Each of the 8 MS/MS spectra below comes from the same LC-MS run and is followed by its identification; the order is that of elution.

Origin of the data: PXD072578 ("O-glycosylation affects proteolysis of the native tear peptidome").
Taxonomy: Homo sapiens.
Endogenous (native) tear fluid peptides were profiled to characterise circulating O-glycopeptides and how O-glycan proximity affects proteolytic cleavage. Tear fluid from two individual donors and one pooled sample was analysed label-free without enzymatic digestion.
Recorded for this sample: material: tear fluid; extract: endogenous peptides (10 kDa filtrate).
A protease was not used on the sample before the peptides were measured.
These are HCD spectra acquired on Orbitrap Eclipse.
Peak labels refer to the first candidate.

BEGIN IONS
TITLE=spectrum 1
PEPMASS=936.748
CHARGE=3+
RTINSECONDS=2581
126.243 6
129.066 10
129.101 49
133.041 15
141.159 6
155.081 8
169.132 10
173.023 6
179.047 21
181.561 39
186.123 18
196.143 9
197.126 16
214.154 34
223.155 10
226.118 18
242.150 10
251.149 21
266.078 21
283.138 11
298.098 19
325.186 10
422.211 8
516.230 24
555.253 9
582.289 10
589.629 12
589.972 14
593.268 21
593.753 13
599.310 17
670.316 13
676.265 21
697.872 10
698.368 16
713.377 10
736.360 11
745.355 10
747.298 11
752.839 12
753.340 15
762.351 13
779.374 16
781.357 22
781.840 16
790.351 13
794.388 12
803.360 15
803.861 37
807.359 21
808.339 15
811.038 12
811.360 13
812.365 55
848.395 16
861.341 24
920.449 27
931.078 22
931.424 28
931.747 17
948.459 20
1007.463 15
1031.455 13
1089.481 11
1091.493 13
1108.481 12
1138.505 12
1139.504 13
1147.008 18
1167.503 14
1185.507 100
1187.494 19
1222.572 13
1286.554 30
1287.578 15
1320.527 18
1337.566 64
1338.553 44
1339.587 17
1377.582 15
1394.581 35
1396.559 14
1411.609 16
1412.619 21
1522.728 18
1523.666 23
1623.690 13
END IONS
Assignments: 129.066 [internal-GA]; 133.041 [C(cam) immonium]; 155.081 [internal-PG]; 179.047 [y1]; 186.123 [internal-GK]; 214.154 [a2]; 223.155 [internal-HL-28]; 226.118 [internal-PGA]; 242.150 [b2]; 251.149 [internal-HL]; 266.078 [y2]; 325.186 [internal-PGAV]; 516.230 [y4]; 582.289 [b5-17]; 593.268 [y11^2]; 676.265 [y5]; 745.355 [b6-17]; 747.298 [y6]; 752.839 [b12-18^2]; 753.340 [b12-17^2]; 803.360 [b13-18^2]; 803.861 [b13-17^2]; 812.365 [b13^2]; 861.341 [y7]; 931.078 [precursor-17^3]; 931.424 [b7-17]; 948.459 [b7]; 1031.455 [y9]; 1091.493 [b8-17]; 1108.481 [b8]; 1138.505 [b20-17^2]; 1147.008 [b20^2]; 1167.503 [y11-18]; 1185.507 [y11]; 1286.554 [y12]; 1320.527 [b10-17]; 1337.566 [b10]; 1377.582 [b11-17]; 1394.581 [b11]
Peptide call: QINSRYWC(cam)NDGKTPGAVNAC(cam)HLSC(cam), probability 99%
Modifications: carbamidomethylation on C8, carbamidomethylation on C20 and carbamidomethylation on C24
Monoisotopic mass: 2807.2326 Da
Protein's organism: Homo sapiens

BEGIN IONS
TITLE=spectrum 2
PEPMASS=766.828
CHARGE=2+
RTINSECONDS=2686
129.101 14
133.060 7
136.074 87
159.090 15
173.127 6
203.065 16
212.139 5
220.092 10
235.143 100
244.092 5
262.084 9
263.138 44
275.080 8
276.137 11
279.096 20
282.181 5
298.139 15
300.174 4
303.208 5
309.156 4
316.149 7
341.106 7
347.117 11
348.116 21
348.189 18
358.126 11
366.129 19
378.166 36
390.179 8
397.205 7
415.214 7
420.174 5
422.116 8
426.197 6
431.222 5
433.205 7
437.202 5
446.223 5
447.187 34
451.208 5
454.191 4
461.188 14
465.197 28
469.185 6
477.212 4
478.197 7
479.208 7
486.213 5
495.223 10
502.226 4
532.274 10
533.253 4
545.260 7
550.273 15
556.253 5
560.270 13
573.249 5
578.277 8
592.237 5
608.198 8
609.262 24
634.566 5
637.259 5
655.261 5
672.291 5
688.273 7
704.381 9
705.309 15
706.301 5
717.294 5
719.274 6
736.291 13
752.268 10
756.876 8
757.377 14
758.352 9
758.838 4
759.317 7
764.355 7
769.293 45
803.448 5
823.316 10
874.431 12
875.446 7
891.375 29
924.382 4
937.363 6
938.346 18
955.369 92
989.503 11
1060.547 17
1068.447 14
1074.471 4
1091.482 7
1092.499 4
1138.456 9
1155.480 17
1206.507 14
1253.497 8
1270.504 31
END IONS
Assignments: 133.060 [y1]; 136.074 [Y immonium]; 159.090 [W immonium]; 203.065 [y2-17]; 220.092 [y2]; 235.143 [a2]; 262.084 [internal-NM(ox)]; 263.138 [b2]; 275.080 [internal-C(cam)N]; 276.137 [internal-M(ox)K]; 279.096 [internal-YD]; 298.139 [internal-DSI-18]; 316.149 [internal-DSI]; 347.117 [internal-WC(cam)]; 348.116 [internal-YDS-18]; 348.189 [y3]; 366.129 [internal-YDS]; 378.166 [b3]; 390.179 [internal-NM(ox)K]; 422.116 [internal-C(cam)NM(ox)]; 431.222 [y4-64]; 437.202 [a4]; 447.187 [b4-18]; 465.197 [b4]; 469.185 [y7-18^2]; 477.212 [y4-18]; 478.197 [y7^2]; 479.208 [internal-YDSI]; 495.223 [y4]; 502.226 [internal-DSIW]; 560.270 [b5-18]; 578.277 [b5]; 592.237 [y5-17]; 609.262 [y5]; 717.294 [y11^2]; 752.268 [y6-17]; 764.355 [b6]; 769.293 [y6]; 891.375 [y7-64]; 924.382 [b7]; 937.363 [y7-18]; 938.346 [y7-17]; 955.369 [y7]; 1068.447 [y8]; 1091.482 [y9-64]; 1138.456 [y9-17]; 1155.480 [y9]; 1206.507 [y10-64]; 1253.497 [y10-17]; 1270.504 [y10]
Peptide call: VYDSIWC(cam)NM(ox)KSN, probability 99%
Modifications: carbamidomethylation on C7 and oxidation on M9
Monoisotopic mass: 1531.6436 Da
Protein's organism: Homo sapiens

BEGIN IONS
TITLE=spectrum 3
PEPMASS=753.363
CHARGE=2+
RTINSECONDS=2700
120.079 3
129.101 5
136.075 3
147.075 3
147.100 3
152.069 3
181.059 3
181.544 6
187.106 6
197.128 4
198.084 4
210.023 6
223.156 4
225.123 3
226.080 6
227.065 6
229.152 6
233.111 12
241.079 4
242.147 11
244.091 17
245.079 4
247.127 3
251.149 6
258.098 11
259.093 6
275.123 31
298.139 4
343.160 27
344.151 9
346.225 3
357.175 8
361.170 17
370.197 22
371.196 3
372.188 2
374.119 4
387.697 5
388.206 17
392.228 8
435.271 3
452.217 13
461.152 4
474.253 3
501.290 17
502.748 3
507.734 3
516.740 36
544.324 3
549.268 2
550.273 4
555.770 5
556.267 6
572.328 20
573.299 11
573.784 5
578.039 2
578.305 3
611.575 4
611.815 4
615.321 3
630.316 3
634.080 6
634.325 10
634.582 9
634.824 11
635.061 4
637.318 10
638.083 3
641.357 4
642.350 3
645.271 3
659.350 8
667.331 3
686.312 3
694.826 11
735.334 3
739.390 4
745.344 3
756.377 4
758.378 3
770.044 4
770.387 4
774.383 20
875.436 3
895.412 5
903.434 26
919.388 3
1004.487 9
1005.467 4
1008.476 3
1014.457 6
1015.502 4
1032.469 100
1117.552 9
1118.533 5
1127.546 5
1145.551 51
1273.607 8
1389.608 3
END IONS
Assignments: 223.156 [internal-HL-28]; 233.111 [y2]; 241.079 [internal-EE-18]; 242.147 [internal-IQ]; 244.091 [internal-QD]; 247.127 [a2]; 251.149 [internal-HL]; 259.093 [internal-EE]; 275.123 [b2]; 343.160 [y3-18]; 357.175 [internal-IQD]; 361.170 [y3]; 370.197 [b3-18]; 374.119 [internal-DEE]; 387.697 [b7^2]; 388.206 [b3]; 435.271 [internal-HLLA]; 452.217 [b8^2]; 461.152 [internal-SDEE]; 474.253 [y4]; 501.290 [b4]; 507.734 [b9-18^2]; 516.740 [b9^2]; 572.328 [b5]; 637.318 [b11^2]; 641.357 [b6-18]; 659.350 [b6]; 686.312 [b12-17^2]; 694.826 [b12^2]; 756.377 [b7-18]; 774.383 [b7]; 875.436 [a8]; 903.434 [b8]; 1014.457 [b9-18]; 1032.469 [b9]; 1117.552 [a10]; 1118.533 [y10]; 1127.546 [b10-18]; 1145.551 [b10]; 1273.607 [b11]
Peptide call: HHLLASDEEIQDV, probability 99%
Modifications: none
Monoisotopic mass: 1504.7158 Da

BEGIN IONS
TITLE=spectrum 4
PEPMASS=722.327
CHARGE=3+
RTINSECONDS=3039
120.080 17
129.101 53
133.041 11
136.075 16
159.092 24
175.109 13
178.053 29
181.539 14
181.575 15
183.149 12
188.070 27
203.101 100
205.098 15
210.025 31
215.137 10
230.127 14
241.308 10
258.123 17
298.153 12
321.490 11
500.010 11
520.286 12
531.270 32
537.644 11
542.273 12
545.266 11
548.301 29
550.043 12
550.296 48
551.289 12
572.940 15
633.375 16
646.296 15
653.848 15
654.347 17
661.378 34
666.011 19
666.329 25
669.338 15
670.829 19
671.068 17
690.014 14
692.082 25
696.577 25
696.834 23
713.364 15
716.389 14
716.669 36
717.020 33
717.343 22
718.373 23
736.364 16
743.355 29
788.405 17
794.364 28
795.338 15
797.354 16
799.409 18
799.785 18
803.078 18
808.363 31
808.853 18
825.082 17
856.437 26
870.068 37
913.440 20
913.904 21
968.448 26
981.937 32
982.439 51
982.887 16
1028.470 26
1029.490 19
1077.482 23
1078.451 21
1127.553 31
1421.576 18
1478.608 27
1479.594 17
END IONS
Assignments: 120.080 [F immonium]; 203.101 [y2]; 531.270 [b4-17]; 548.301 [b4]; 550.296 [y5]; 661.378 [b5]; 669.338 [y6-18]; 981.937 [b17^2]; 982.439 [b17^2 iso1]; 1077.482 [b9]; 1421.576 [b12]; 1478.608 [b13]
Peptide call: RFPFIGEDDNDDGHPLHPS, probability 90%
Modifications: none
Monoisotopic mass: 2163.9610 Da
Protein's organism: Homo sapiens

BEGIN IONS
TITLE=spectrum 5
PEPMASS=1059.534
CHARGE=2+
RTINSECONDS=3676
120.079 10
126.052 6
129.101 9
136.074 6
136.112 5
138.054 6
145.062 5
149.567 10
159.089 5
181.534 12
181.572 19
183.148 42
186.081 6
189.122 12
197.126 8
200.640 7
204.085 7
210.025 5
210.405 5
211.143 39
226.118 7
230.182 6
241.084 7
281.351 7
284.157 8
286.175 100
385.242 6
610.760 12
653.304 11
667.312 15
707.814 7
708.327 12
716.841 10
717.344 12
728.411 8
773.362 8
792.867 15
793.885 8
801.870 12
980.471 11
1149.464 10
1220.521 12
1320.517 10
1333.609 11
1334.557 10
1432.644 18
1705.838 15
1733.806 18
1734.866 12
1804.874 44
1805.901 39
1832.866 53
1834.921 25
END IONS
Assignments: 145.062 [b2]; 189.122 [y2]; 286.175 [y3]; 385.242 [y4]; 610.760 [b13^2]; 667.312 [b14^2]; 708.327 [b15-17^2]; 716.841 [b15^2]; 717.344 [b15^2 iso1]; 801.870 [b17-18^2]; 1149.464 [b12]; 1220.521 [b13]; 1333.609 [b14]; 1432.644 [b15]; 1705.838 [a18]; 1733.806 [b18]; 1832.866 [b19]
Peptide call: SGSSEEQGGSSRALVSTLVPLG, probability 90%
Modifications: none
Monoisotopic mass: 2117.0600 Da
Protein's organism: Homo sapiens

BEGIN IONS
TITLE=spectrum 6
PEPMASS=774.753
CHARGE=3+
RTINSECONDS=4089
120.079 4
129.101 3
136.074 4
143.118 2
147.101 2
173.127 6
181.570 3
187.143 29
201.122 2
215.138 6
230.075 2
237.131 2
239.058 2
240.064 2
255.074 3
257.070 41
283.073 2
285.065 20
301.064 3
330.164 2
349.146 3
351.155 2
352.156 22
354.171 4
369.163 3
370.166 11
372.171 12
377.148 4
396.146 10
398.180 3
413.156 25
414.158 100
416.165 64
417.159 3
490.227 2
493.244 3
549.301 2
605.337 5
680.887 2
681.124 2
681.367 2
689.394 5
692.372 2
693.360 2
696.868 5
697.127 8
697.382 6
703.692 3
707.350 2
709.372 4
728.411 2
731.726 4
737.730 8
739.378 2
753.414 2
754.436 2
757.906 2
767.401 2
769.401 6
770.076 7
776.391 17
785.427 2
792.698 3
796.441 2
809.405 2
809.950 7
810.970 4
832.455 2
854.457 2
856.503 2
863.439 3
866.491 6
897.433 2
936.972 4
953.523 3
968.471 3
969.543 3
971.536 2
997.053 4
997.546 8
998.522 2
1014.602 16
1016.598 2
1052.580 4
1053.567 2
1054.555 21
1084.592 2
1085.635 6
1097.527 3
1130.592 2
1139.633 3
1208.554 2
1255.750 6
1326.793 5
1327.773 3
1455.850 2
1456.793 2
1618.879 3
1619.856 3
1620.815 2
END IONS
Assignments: 120.079 [F immonium]; 136.074 [Y immonium]; 187.143 [a2]; 215.138 [b2]; 330.164 [b3]; 728.411 [y14^2]; 809.950 [y15^2]; 866.491 [y16^2]; 997.053 [y19^2]; 997.546 [y19^2 iso1]; 1014.602 [y9]; 1054.555 [y20^2]; 1085.635 [y10]; 1255.750 [y12]; 1326.793 [y13]; 1455.850 [y14]; 1618.879 [y15]
Peptide call: TLDGGFIYEAGLAPYKLRPVAA, probability 90%
Modifications: none
Monoisotopic mass: 2321.2420 Da
Protein's organism: Homo sapiens

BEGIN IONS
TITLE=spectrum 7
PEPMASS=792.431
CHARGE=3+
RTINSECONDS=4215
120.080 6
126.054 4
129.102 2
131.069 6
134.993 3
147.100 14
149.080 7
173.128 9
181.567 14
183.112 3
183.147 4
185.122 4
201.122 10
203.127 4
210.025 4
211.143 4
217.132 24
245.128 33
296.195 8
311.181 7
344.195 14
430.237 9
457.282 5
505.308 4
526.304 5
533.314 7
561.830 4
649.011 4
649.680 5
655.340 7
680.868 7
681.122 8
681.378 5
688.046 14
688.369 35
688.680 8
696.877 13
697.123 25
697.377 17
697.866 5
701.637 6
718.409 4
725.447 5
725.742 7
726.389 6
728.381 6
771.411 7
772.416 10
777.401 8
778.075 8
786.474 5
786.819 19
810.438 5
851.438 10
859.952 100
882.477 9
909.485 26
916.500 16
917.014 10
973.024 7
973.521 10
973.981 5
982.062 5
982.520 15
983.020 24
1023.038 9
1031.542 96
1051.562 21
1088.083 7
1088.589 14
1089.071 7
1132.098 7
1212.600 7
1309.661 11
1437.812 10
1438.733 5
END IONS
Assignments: 120.080 [F immonium]; 173.128 [a2]; 183.112 [b2-18]; 201.122 [b2]; 296.195 [b3-18]; 311.181 [internal-PGR]; 344.195 [internal-PFV]; 457.282 [internal-LPFV]; 655.340 [y12^2]; 777.401 [y7-17]; 851.438 [y16-17^2]; 859.952 [y16^2]; 909.485 [y17^2]; 983.020 [y18^2]; 1023.038 [y19-17^2]; 1031.542 [y19^2]; 1088.083 [y20^2]; 1088.589 [y20^2 iso1]; 1212.600 [y11]; 1309.661 [y12]
Peptide call: LSLPFVPGRVPPSSFSRFSQAV, probability 90%
Modifications: none
Monoisotopic mass: 2374.2798 Da
Protein's organism: Homo sapiens

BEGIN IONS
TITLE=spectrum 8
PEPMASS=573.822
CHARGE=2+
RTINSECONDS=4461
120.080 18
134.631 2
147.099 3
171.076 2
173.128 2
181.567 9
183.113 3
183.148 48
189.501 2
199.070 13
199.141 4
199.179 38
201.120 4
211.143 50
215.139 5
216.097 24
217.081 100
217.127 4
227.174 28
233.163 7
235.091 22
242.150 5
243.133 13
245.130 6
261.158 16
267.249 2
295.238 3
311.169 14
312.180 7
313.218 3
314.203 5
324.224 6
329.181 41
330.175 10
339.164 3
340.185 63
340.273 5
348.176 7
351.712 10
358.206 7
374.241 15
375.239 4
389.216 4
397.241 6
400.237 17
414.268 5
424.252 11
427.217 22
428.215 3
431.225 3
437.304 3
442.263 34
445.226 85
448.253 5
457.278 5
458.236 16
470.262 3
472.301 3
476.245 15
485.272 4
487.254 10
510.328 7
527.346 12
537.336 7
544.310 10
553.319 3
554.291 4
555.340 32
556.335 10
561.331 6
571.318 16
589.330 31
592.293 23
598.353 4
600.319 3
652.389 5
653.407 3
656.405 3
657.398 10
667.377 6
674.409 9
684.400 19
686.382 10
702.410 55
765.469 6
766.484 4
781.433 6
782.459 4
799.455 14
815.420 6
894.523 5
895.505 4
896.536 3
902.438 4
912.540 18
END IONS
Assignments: 120.080 [F immonium]; 173.128 [internal-LS-28]; 183.113 [internal-LS-18]; 183.148 [internal-PL-28]; 199.179 [a2]; 201.120 [internal-LS]; 211.143 [internal-PL]; 215.139 [internal-LE-28]; 216.097 [internal-SQ]; 217.081 [y2-18]; 227.174 [b2]; 233.163 [internal-LF-28]; 235.091 [y2]; 242.150 [internal-QL]; 243.133 [internal-LE]; 261.158 [internal-LF]; 311.169 [internal-LSQ-18]; 314.203 [b3]; 329.181 [internal-LSQ]; 340.185 [internal-PLE]; 348.176 [y3]; 389.216 [internal-QLF]; 414.268 [a4]; 424.252 [b4-18]; 427.217 [y4-18]; 442.263 [b4]; 445.226 [y4]; 476.245 [internal-SQLF]; 487.254 [internal-FPLE]; 537.336 [b5-18]; 555.340 [b5]; 592.293 [y5]; 684.400 [b6-18]; 702.410 [b6]; 799.455 [b7]; 815.420 [y7-18]; 894.523 [b8-18]; 895.505 [b8-17]; 902.438 [y8-18]; 912.540 [b8]
Peptide call: ILSQLFPLES, probability 99%
Modifications: none
Monoisotopic mass: 1145.6332 Da
Protein's organism: Homo sapiens